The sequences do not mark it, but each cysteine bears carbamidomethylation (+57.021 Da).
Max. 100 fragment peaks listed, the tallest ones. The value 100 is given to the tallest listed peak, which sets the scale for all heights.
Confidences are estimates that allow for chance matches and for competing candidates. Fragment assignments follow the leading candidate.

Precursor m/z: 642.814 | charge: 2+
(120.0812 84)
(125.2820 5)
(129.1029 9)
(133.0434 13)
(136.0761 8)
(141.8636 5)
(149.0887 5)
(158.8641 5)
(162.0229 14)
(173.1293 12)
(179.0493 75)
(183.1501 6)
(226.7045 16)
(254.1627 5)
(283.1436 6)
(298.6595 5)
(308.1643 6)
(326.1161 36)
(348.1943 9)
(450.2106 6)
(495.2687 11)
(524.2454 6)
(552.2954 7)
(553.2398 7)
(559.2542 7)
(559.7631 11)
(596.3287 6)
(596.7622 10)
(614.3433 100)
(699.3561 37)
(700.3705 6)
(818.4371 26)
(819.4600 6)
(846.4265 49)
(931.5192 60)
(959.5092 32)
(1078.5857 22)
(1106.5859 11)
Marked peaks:
179.0493,y1
326.1161,y2
552.2954,y4
699.3561,y5
254.1627,b2
846.4265,b7
959.5092,b8
1106.5859,b9
818.4371,a7
931.5192,a8
1078.5857,a9
120.0812,Imm-F
133.0434,Imm-C(cam)
Suggested sequence: RPM(ox)NAFLLFC
Match probability: 98%
Modifications: oxidation on M3
Calculated mass: 1283.6155 Da
Intensity explained: 61%
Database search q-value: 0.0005
Precursor neutral mass: 1283.613 Da
Specificity: one end was not made by the enzyme

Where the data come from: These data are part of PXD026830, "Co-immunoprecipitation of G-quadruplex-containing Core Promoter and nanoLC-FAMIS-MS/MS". Organism of origin: Homo sapiens. Recorded for this sample: strain: HEK293T; material: nuclear extract; extract: pull-down with biotinylated G4-containing core promoter DNA; treatment: vehicle (DMSO). The protease here was trypsin. The fragmentation method was HCD, and the measurements were made on Orbitrap Exploris 480.